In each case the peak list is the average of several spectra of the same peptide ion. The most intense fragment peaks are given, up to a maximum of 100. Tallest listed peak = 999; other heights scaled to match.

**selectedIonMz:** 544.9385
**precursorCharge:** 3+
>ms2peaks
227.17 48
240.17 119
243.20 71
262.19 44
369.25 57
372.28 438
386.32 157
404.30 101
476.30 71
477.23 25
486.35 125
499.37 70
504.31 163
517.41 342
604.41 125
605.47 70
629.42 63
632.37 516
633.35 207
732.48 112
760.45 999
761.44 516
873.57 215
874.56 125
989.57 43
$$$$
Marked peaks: [(227.17, "b2-NH3+"), (372.28, "b3+"), (386.32, "y3-H2O+"), (404.30, "y3+"), (499.37, "y4-H2O+"), (517.41, "y4+"), (604.41, "a5+"), (632.37, "b5+"), (633.35, "b5+ isotope"), (732.48, "a6+"), (760.45, "y6+ or b6+"), (873.57, "y7+ or b7+")]
Top hit: RSQMEQIDQLEQK
Conf.: 0.99
Elemental formula: C66H113N21O25S; Calculated mass: 1631.7937 Da; Cleavages seen: 4 of 12

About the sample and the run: The sample was taken from Zea mays. Fragmentation type: HCD. Low-resolution MS/MS; allow 0.5 m/z on fragment masses.